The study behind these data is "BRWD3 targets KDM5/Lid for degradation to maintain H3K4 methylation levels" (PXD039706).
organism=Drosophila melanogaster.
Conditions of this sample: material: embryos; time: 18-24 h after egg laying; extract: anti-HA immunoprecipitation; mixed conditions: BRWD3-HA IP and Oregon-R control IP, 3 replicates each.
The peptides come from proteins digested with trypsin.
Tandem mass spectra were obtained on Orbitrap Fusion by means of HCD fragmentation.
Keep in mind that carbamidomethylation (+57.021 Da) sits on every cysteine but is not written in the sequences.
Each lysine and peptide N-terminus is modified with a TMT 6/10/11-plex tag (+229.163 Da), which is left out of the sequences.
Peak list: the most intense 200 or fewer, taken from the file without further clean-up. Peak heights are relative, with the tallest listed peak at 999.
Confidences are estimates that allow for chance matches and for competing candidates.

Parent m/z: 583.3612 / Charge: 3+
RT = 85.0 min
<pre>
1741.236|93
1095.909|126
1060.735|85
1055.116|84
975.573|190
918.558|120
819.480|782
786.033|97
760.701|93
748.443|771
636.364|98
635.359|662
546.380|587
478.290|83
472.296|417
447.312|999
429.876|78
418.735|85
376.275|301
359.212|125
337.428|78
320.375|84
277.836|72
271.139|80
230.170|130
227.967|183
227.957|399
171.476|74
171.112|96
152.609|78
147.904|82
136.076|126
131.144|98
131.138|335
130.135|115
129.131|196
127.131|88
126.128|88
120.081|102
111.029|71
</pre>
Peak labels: reporter ion = 126.128, reporter ion = 127.131, reporter ion = 129.131, reporter ion = 130.135, reporter ion = 131.138, reporter ion = 131.144, immonium Y = 136.076, internal AV = 171.112, whole tag = 230.170, internal VGN = 271.139, b1 = 359.212, y1 = 376.275, y2 = 447.312, b2 = 472.296, y3 = 546.380, b3 = 635.359, b3 isotope = 636.364, b4 = 748.443, b5 = 819.480, b7 = 975.573
Best hit: ELYIAVGNLVAK
How sure: very strong
Close rivals: none found
Calculated monoisotopic mass: 1747.0650 Da
Mass error: -1.8 ppm
Intensity explained: 74%
Backbone bonds with an ion: 9 of 11
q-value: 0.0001
Neutral mass: 1747.062 Da
Order not shown by the fragments: V6-G7, N8-L9